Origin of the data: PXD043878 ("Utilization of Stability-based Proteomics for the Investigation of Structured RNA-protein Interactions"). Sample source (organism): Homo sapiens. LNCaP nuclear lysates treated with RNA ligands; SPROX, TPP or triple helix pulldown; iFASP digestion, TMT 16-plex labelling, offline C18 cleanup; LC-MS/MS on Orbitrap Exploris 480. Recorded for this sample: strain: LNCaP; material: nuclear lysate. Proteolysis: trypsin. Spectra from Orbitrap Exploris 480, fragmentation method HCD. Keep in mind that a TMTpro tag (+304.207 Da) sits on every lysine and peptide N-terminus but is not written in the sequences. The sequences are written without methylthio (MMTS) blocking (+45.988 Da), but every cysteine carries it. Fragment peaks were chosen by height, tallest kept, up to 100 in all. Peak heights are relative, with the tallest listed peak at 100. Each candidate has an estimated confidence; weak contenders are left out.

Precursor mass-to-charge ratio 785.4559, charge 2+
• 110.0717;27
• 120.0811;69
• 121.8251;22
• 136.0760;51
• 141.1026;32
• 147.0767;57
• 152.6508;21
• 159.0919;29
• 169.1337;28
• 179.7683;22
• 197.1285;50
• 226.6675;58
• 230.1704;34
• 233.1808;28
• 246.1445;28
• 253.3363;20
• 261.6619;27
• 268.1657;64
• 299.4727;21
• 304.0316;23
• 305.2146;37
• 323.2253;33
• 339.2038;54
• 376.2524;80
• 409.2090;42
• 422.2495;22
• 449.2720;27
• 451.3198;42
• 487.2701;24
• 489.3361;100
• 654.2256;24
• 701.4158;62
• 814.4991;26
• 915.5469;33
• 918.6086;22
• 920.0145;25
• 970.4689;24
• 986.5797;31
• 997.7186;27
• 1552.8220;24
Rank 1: AIPDLTAPVAAVQ
How sure: firm
Modified residues: only the fixed ones
Calculated monoisotopic mass: 1568.9098 Da
Mass error: -8.0 ppm
Matched intensity: 39%
Backbone bonds with an ion: 8 of 12
Taxon: Homo sapiens
Cleavage: one end was not made by the enzyme
Assignments:
y1 +Q	147.0767
y2 +V	246.1445
b1 +A	376.2524
b2 +I	489.3361
b4 +PD	701.4158
b5 +L	814.4991
b6 +T	915.5469
b7 +A	986.5797
internal APV	268.1657
internal APVA	339.2038
cleaved tag	305.2146